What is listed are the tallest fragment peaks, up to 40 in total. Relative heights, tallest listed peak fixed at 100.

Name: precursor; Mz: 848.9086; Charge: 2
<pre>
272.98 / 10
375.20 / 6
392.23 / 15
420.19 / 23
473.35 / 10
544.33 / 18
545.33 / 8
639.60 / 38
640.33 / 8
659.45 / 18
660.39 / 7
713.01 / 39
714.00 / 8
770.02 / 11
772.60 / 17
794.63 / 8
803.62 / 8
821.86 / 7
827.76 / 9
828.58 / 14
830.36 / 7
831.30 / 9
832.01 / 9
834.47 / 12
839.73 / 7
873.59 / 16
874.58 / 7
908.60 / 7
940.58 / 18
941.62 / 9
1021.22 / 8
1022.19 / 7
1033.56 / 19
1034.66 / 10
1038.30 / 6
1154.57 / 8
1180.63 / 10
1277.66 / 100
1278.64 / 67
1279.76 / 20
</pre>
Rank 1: TGNFPFC[+57.0215]TIDANLAR
Reliability: confident
Cleavages seen: 10 of 14; Protein's organism: Trypanosoma brucei; Precursor neutral mass: 1695.803 Da; Residues the ladder does not order: T1-G2, N12-R15
Assignments:
<pre>
272.98 / 10 [unassigned]
375.20 / 6 [unassigned]
392.23 / 15 [a4]
420.19 / 23 [b4]
473.35 / 10 [y4]
544.33 / 18 [y5]
545.33 / 8 [y5 M+1]
639.60 / 38 [y11^2]
640.33 / 8 [unassigned]
659.45 / 18 [y6]
660.39 / 7 [y6 M+1]
713.01 / 39 [y12^2]
714.00 / 8 [unassigned]
770.02 / 11 [y13^2]
772.60 / 17 [y7]
794.63 / 8 [unassigned]
803.62 / 8 [unassigned]
821.86 / 7 [unassigned]
827.76 / 9 [unassigned]
828.58 / 14 [unassigned]
830.36 / 7 [unassigned]
831.30 / 9 [unassigned]
832.01 / 9 [unassigned]
834.47 / 12 [unassigned]
839.73 / 7 [unassigned]
873.59 / 16 [y8]
874.58 / 7 [y8 M+1]
908.60 / 7 [b8-NH3]
940.58 / 18 [unassigned]
941.62 / 9 [unassigned]
1021.22 / 8 [unassigned]
1022.19 / 7 [unassigned]
1033.56 / 19 [y9]
1034.66 / 10 [y9 M+1]
1038.30 / 6 [unassigned]
1154.57 / 8 [unassigned]
1180.63 / 10 [y10]
1277.66 / 100 [y11]
1278.64 / 67 [y11 M+1]
1279.76 / 20 [unassigned]
</pre>

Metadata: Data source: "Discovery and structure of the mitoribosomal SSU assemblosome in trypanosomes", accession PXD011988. The sample material stems from Trypanosoma brucei brucei TREU927. Experimental condition: strain: TREU927; material: affinity-purified mitoribosomal small subunit assembly intermediate. Proteins were proteolysed with trypsin. The mass spectrometer was LTQ Orbitrap Elite. Expect fragment mass errors of up to 0.5 m/z.